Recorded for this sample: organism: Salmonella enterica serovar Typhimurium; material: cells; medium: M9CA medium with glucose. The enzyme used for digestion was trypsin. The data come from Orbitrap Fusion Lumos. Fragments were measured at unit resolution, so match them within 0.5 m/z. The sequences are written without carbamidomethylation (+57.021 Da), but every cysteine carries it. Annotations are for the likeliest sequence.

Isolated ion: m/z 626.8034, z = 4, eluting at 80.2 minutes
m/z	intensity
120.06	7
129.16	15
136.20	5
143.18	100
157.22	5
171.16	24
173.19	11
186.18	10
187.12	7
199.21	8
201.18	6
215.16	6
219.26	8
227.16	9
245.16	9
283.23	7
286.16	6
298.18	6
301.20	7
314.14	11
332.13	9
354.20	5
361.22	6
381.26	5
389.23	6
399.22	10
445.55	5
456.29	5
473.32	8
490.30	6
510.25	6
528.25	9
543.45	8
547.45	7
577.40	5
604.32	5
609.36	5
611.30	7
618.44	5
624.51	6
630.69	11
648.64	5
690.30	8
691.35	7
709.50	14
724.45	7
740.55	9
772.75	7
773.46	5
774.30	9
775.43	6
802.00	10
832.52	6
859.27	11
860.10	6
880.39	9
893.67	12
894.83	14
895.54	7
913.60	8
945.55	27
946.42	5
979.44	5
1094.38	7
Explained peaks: 456.29 -> y4; 543.45 -> y5; 690.30 -> y6; 880.39 -> y7; 979.44 -> y8; 490.30 -> y8^2; 604.32 -> y10^2; 709.50 -> y12^2; 473.32 -> y12^3; 773.46 -> y13^2; 802.00 -> y14^2; 859.27 -> y15^2; 894.83 -> y16^2; 945.55 -> y17^2; 630.69 -> y17^3; 171.16 -> b2; 129.16 -> y1-H2O; 245.16 -> y2-NH3; 301.20 -> y3-H2O; 143.18 -> a2
Peptide: GIEDSLTADGKPLLDVW(kyn)M(ox)SHGDK
Estimated confidence: 0.90
PTMs: oxidation to kynurenine on W17 and oxidation on M18
Formula: C107H170N28O39S
Calculated monoisotopic mass: 2503.1901 Da
Error: -2.2 ppm
Explained intensity: 50%
Bonds covered: 13 of 22
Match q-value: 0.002
Neutral mass: 2503.184 Da
Order not shown by the fragments: G1-I2, E3-L6, P12-L13, L14-D15, H20-K23